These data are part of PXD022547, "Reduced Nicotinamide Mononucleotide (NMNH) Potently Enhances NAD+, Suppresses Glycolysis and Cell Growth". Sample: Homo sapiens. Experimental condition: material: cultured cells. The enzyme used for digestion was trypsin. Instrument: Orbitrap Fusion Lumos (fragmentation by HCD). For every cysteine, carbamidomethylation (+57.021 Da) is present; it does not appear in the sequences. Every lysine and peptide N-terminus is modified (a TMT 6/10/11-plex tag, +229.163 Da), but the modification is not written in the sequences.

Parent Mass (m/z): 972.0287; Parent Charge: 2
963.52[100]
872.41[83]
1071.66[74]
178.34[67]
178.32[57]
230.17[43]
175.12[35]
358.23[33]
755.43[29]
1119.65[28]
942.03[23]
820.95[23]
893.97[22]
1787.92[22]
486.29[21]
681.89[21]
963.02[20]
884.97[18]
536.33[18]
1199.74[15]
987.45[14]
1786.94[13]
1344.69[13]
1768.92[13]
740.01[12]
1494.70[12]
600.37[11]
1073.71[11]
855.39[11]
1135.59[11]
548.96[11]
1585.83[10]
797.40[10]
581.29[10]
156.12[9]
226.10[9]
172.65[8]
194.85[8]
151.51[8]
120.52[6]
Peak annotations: y1 +R (175.12); y4 +FMQ (581.29); y6 +QY (872.41); y7 +D (987.45); y8 +K (1344.69); y10 +QL (1585.83); b1 +Q (358.23); b2 +Q (486.29); b5 +LKD (1071.66); b5^2+ (536.33); b6 +Q (1199.74); b6^2+ (600.37); b7^2+ +Y (681.89); b8^2+ +F (755.43); b9^2+ +M (820.95); b10 +Q (1768.92); b10^2+ (884.97); y6-NH3 (855.39); precursor-H2O^2+ (963.02); precursor-NH3^2+ (963.52); tag ion (230.17)
Top hit: QQLKDQYFMQR - 99%
PTMs: only the fixed ones
Formula: C81[13C]8H141N21[15N]2O23S
Calculated monoisotopic mass: 1942.0500 Da
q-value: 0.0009
Protein match: STE20-like serine/threonine-protein kinase (SLK, Q9H2G2)
Protein positions: 1025-1035
Measured neutral mass: 1942.043 Da
Residues whose order the peaks leave open: none